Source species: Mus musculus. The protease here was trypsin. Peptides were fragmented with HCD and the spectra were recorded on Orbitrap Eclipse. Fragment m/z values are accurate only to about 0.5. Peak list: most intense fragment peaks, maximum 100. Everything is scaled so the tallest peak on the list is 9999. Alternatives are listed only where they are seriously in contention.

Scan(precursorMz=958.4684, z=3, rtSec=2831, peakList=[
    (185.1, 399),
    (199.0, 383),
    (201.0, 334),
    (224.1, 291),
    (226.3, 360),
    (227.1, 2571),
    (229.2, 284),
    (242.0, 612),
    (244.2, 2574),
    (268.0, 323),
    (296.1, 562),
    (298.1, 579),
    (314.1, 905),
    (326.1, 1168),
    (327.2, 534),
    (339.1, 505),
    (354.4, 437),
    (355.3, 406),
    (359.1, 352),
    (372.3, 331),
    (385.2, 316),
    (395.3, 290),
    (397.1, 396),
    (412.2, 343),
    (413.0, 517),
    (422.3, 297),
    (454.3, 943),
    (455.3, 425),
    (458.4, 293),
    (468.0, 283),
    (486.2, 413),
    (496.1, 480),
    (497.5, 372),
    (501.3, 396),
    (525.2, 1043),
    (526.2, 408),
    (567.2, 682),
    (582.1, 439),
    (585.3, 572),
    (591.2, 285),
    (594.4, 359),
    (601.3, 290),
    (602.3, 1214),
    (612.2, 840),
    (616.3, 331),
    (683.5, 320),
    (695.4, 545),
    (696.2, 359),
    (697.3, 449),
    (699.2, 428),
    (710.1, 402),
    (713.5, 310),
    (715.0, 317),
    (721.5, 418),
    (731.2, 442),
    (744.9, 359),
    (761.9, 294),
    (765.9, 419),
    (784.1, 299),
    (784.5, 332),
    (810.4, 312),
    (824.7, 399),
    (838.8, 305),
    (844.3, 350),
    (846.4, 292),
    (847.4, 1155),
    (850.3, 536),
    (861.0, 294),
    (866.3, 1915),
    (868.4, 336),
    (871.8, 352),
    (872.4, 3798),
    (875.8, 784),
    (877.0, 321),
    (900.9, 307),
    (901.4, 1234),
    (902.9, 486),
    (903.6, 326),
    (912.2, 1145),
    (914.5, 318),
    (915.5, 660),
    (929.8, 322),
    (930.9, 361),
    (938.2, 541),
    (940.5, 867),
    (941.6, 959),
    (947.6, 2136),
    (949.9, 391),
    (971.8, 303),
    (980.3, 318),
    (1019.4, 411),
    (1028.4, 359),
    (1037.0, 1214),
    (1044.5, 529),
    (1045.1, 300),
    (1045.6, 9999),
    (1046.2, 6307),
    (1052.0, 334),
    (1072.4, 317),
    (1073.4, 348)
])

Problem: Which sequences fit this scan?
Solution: ATSPEVQAPVAEGQQAQHEALETEQPK
How sure: very strong, 99%

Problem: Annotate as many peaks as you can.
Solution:
  227.1 y2-NH3
  244.2 y2
  372.3 y3
  486.2 b5
  501.3 y4
  602.3 y5
  784.5 b8
  872.4 y24 3+
  901.4 y25 3+
  912.2 y16 2+
  947.6 y17 2+
  1037.0 y19-NH3 2+ or y19-H2O 2+
  1044.5 y9
  1045.6 y19 2+

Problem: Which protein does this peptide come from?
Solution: Nik-related protein kinase (Nrk, Q9R0G8), residues 476 to 502.

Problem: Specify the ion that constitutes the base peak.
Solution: Identity of m/z 1045.6: y19 2+ - the last 19 residues (PVAEGQQAQHEALETEQPK), charge 2+.

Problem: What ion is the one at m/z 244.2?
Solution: At m/z 244.2: y2, corresponding to the last 2 residues (PK), charge 1+.